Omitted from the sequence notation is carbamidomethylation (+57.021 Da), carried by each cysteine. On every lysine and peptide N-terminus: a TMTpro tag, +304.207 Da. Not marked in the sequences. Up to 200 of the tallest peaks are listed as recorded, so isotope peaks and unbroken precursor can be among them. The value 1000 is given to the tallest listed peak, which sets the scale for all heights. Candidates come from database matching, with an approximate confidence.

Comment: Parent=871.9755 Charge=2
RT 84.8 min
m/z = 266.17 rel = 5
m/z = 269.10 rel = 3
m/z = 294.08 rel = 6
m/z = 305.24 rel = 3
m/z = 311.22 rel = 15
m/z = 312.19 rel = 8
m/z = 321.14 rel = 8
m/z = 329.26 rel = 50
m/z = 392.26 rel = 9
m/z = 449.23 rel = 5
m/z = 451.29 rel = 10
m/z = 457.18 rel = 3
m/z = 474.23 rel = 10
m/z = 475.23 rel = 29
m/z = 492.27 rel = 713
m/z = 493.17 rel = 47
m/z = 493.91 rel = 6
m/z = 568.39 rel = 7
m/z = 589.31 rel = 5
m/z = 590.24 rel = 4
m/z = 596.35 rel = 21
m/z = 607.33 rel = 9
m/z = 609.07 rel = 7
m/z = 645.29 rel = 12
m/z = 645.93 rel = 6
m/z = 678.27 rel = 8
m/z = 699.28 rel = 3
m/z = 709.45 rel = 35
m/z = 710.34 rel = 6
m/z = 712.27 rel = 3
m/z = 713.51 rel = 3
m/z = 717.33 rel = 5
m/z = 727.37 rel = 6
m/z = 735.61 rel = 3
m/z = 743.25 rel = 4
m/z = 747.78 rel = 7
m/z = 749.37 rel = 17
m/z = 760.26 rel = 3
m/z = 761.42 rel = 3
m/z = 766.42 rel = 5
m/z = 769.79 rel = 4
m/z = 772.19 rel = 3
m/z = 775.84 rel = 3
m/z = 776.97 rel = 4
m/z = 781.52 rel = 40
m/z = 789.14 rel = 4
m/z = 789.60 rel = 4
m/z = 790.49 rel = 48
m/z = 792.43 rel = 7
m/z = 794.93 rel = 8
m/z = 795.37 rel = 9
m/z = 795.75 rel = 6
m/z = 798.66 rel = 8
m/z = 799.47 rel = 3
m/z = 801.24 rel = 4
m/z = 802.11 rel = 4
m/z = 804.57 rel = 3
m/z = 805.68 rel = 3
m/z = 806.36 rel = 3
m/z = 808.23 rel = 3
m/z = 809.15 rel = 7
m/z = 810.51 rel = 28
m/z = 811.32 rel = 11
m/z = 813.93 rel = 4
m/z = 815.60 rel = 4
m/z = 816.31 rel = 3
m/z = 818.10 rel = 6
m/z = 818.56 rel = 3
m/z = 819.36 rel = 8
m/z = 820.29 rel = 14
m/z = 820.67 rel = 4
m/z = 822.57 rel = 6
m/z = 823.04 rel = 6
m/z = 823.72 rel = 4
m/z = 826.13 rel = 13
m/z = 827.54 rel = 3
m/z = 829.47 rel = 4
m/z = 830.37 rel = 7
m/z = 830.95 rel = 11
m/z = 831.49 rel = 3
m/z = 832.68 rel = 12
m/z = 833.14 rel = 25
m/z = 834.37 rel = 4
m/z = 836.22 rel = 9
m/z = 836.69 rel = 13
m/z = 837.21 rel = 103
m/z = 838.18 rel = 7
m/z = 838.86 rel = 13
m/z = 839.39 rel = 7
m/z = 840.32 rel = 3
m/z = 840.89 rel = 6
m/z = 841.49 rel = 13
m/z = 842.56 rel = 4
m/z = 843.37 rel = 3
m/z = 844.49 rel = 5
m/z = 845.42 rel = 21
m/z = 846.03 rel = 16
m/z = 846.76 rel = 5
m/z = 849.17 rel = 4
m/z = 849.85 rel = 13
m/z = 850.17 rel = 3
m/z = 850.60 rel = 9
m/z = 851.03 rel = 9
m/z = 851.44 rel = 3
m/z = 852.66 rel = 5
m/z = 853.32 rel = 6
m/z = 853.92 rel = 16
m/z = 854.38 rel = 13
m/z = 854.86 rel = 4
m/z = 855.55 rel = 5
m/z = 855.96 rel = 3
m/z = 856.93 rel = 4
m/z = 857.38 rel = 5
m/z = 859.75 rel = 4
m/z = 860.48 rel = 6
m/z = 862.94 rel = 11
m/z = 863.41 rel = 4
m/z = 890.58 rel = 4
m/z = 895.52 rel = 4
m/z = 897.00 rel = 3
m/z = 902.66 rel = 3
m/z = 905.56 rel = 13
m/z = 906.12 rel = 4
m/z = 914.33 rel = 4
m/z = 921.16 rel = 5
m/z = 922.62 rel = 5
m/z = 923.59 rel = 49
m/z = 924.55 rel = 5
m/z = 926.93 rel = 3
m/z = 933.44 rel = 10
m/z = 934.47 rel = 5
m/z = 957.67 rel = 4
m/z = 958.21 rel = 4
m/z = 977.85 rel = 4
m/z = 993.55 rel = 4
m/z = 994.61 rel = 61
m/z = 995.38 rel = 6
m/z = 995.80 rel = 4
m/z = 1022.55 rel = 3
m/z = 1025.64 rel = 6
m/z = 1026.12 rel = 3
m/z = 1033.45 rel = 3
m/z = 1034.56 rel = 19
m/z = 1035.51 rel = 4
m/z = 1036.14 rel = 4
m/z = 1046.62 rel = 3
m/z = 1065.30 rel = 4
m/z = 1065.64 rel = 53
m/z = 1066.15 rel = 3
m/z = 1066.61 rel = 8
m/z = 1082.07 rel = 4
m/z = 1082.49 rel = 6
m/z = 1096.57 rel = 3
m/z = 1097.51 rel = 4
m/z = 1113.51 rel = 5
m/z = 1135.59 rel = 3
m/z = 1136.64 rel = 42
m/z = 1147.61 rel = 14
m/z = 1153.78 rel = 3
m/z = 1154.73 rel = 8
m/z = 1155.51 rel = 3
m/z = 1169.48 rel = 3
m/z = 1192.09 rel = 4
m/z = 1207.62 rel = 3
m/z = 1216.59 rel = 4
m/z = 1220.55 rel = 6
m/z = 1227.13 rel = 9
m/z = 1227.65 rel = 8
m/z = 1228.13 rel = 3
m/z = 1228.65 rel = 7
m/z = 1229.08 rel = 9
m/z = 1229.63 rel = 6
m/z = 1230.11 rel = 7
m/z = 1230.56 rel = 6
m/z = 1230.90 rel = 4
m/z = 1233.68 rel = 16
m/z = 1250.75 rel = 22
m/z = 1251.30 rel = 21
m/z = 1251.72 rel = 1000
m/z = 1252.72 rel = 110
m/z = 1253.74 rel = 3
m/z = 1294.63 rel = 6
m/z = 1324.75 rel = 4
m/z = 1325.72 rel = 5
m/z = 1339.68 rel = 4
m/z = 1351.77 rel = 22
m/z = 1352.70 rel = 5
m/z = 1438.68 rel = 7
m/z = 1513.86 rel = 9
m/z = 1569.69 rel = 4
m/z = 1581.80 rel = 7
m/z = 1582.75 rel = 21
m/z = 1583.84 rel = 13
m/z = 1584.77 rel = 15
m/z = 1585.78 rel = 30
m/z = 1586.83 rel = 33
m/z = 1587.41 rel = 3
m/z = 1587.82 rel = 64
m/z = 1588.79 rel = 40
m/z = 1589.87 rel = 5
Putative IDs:
1) SGFLTLAAADPGRY, probability 99%
Elemental formula: C73[13C]7H124N18[15N]2O23; Bond coverage: 10 of 13; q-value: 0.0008; Source protein: Thymidylate kinase (tmk, A0A291QD58); Residues: 672-685; Species: Streptomyces formicae; Precursor neutral mass: 1741.936 Da; Cleavage: one end was not made by the enzyme
Marked peaks:
1251.72,b10+
492.27,y4+
1252.72,b10+ M+1
994.61,b7+
1065.64,b8+
923.59,b6+
493.17,y4+ M+1
1136.64,b9+
781.52,b13++
709.45,b4+
475.23,y4-NH3+
810.51,b5+
1351.77,y13+
596.35,b3+
811.32,b5+ M+1
710.34,b4+ M+1
1352.70,y13+ M+1
924.55,b6+ M+1

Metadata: Species: Streptomyces formicae. Sample details: material: whole-cell biomass; medium: SFM agar; time: 5 days growth. The protease here was trypsin. MS instrument: Orbitrap Eclipse | fragmentation: CID. Fragment masses are of low resolution, good to about 0.5 m/z.